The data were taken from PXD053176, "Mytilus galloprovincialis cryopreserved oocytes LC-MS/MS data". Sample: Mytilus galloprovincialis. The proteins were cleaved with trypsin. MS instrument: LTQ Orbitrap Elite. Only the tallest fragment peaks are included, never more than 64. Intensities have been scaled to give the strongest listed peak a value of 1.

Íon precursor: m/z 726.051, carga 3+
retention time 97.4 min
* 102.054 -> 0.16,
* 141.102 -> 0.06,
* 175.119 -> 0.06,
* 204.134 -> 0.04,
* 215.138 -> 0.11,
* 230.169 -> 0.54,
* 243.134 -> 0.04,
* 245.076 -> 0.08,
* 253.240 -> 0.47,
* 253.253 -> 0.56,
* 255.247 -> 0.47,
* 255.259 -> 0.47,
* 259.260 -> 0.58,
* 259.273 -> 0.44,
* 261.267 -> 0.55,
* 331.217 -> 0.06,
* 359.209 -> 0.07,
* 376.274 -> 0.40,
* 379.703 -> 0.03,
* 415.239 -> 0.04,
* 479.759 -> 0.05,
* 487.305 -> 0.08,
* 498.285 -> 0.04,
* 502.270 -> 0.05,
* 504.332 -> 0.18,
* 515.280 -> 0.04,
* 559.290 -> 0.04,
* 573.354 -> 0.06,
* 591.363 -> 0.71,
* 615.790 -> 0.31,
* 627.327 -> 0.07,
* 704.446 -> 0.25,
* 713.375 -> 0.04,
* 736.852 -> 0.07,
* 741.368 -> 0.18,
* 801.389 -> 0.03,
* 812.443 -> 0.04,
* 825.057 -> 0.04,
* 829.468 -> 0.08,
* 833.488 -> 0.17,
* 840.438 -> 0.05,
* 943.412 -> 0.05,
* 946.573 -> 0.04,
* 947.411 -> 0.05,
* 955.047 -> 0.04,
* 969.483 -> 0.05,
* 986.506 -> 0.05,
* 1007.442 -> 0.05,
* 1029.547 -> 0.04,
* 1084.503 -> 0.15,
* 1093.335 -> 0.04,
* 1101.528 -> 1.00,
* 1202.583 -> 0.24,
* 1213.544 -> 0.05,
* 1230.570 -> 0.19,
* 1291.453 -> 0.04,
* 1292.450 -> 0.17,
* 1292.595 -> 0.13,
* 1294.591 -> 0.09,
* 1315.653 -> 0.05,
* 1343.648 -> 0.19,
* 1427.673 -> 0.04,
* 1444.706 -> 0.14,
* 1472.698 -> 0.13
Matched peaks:
376.274  y1
504.332  y2
591.363  y3
704.446  y4
833.488  y5
946.573  y6
359.209  b1
379.703  b4++
986.506  b6
1101.528  b7
1230.570  b8
615.790  b8++
1343.648  b9
1472.698  b10
736.852  b10++
487.305  y2-NH3
573.354  y3-H2O
498.285  b2-NH3
627.327  b3-NH3
741.368  b4-NH3
840.438  b5-NH3
969.483  b6-NH3
1084.503  b7-NH3
1213.544  b8-NH3
331.217  a1
1202.583  a8
1315.653  a9
1444.706  a10
215.138  internal EL-CO
243.134  internal EL
245.076  internal ED
102.054  imm. E
230.169  whole tag
Candidates: {"[+229.1629]-ERENVEDELEISQK[+229.1629]": 0.99}
Elemental formula: C86[13C]8H156N22[15N]2O34
Calculated monoisotopic mass: 2175.1425 Da
Matched intensity: 55%
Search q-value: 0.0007
Protein match: Uncharacterized protein (MGAL_10B038345, A0A8B6E769)
Organism: Mytilus galloprovincialis
Stretches of unproven order: R2-N4, V5-E6